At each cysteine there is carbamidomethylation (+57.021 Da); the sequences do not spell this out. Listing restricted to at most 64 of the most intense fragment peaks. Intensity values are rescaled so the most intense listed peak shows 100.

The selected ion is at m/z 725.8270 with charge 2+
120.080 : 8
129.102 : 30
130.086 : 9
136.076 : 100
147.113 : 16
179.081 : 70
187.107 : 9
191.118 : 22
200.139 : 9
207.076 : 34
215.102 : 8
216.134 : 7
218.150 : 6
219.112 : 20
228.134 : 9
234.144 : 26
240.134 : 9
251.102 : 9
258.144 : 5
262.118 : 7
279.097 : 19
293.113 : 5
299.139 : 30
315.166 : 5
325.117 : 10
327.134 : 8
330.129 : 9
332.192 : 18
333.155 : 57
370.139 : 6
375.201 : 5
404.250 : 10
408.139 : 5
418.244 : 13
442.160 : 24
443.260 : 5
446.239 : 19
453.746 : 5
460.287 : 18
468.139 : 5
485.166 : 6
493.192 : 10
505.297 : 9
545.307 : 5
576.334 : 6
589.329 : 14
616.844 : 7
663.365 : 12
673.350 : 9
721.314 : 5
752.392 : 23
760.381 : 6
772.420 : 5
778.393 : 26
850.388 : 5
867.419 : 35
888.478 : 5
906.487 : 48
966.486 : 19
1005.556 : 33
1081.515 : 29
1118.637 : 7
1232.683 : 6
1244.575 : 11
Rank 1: (carb)-YYDVDYEKNAK (very strong)
Error: -1.2 ppm | Protein: Protein disulfide-isomerase A3 (PDIA3, P30101) | Protein positions: 264-274 | Organism: Homo sapiens | Order not shown by the fragments: none
Annotation: 129.102 is y1-H2O | 130.086 is y1-NH3 | 136.076 is imm. Y | 147.113 is y1 | 179.081 is a1 | 187.107 is int. DV-CO | 200.139 is y2-H2O | 207.076 is b1 | 215.102 is int. DV | 218.150 is y2 | 240.134 is int. EK-H2O | 251.102 is int. YD-CO | 258.144 is int. EK | 279.097 is int. YD | 293.113 is int. YE | 315.166 is y3-NH3 | 330.129 is int. DVD | 332.192 is y3 | 370.139 is b2 | 408.139 is int. DYE | 443.260 is y4-NH3 | 460.287 is y4 | 485.166 is b3 | 493.192 is int. YDVD | 589.329 is y5 | 752.392 is y6 | 850.388 is y7-NH3 | 867.419 is y7 | 966.486 is y8 | 1081.515 is y9 | 1244.575 is y10
Probable second peptide in the scan: AFNLVKDSATGLSK, 2+, precursor 725.90. Ions: 219.112 is b2 | 234.144 is y2 | 333.155 is b3 | 404.250 is y4 | 446.239 is b4 | 505.297 is y5 | 545.307 is b5 | 576.334 is y6 | 663.365 is y7 | 778.393 is y8 | 906.487 is y9 | 1005.556 is y10 | 1118.637 is y11 | 1232.683 is y12

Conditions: The sample originates from Homo sapiens. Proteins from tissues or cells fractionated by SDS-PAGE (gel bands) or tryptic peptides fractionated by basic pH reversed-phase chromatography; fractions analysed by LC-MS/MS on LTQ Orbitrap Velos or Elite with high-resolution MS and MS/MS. Recorded for this sample: clinical group: histologically normal; time: adult; material: natural killer cells; extract: basic reversed-phase peptide fractionation; method: basic reversed-phase fractionation, LTQ Orbitrap Elite; fraction: 15. Ions fragmented via HCD.